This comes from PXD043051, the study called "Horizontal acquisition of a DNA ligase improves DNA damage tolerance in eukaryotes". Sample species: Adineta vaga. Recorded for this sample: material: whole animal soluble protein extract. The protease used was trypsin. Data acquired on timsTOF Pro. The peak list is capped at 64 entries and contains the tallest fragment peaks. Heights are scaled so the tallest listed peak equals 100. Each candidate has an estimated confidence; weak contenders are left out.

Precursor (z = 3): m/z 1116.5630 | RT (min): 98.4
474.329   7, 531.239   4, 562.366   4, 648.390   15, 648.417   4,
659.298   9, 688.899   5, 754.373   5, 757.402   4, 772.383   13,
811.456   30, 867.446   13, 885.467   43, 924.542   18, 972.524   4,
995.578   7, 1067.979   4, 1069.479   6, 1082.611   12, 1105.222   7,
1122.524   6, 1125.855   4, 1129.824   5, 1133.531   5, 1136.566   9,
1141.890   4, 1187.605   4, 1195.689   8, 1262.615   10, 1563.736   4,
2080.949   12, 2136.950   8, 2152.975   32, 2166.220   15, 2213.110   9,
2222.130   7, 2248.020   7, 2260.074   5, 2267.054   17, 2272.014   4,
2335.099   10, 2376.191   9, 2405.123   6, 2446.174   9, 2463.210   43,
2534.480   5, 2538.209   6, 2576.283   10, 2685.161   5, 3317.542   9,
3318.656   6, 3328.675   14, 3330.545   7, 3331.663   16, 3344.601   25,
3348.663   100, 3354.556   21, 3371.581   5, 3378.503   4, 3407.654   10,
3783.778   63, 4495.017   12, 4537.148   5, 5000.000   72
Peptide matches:
1. LQSSSELISYQNNVDFQQALSAIYSSLLTK [90%]
Mods: none | Molecular formula: C148H235N37O51 | Monoisotopic mass: 3346.6933 Da | Matched intensity: 14% | Bonds covered: 7 of 29 | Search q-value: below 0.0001 | Protein match: Nucleoporin Nup133/Nup155-like N-terminal domain-containing protein (EDS130_LOCUS3596, A0A813R3C1) | Order taken from the database: L1-A19, L27-K30
Annotation:
  474.329 y4
  648.390 y6
  688.899 y13-H2O^2
  811.456 y7
  924.542 y8
  995.578 y9
  1082.611 y10
  1195.689 y11
  2222.130 y20-H2O
  2335.099 b21-H2O